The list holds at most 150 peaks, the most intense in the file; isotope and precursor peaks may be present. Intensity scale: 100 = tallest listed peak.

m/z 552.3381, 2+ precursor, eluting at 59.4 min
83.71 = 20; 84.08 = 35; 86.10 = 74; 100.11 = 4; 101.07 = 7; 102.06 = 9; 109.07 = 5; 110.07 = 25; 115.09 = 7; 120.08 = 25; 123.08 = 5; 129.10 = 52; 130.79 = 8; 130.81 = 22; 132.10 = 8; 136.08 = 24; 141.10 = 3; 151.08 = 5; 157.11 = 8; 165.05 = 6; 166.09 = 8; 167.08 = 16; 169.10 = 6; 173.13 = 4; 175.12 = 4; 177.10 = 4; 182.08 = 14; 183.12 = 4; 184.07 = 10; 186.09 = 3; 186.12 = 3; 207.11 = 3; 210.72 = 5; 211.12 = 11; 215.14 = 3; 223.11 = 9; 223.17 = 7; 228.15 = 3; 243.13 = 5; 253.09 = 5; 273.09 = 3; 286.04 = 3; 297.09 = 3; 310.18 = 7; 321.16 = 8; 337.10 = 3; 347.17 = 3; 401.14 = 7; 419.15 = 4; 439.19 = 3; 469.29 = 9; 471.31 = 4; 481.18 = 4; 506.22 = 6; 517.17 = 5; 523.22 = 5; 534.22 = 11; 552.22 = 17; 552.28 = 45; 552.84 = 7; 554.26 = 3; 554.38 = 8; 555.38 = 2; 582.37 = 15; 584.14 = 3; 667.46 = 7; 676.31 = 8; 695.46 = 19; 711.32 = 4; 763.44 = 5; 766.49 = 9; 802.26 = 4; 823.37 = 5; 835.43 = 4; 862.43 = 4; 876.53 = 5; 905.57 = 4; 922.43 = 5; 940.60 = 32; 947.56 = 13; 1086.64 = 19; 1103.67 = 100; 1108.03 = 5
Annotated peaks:
ion	m/z
y1 +Y	182.08
y6	763.44
y7 +L	876.53
y8 +A	947.56
b2 +RA	228.15
b4 +LQ	469.29
b5 +I	582.37
b6 +I	695.46
b7 +A	766.49
y2-NH3	321.16
b2-NH3	211.12
b8-NH3	905.57
a5	554.38
a6	667.46
p	1103.67
imm(L/I)	86.10
imm(Q)	101.07
imm(Y)	136.08
a5 isotope	555.38
Sequence: RALQIIARY [confident]
Theoretical neutral mass: 1102.6611 Da
Intensity explained: 37%
Bonds covered: 8 of 8
Order not fixed by the main ion series: none

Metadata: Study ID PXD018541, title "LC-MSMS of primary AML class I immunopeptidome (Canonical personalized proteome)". In terms of species, the sample is from Homo sapiens. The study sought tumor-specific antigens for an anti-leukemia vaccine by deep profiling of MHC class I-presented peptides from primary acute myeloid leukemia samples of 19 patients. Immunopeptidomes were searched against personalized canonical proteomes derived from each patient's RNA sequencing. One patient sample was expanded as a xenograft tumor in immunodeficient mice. The sample: material: leukemic blasts; clinical group: acute myeloid leukemia; extract: MHC class I peptides. Data were acquired on peptides that had not been treated with a protease. Tandem mass spectra were obtained on Q Exactive HF.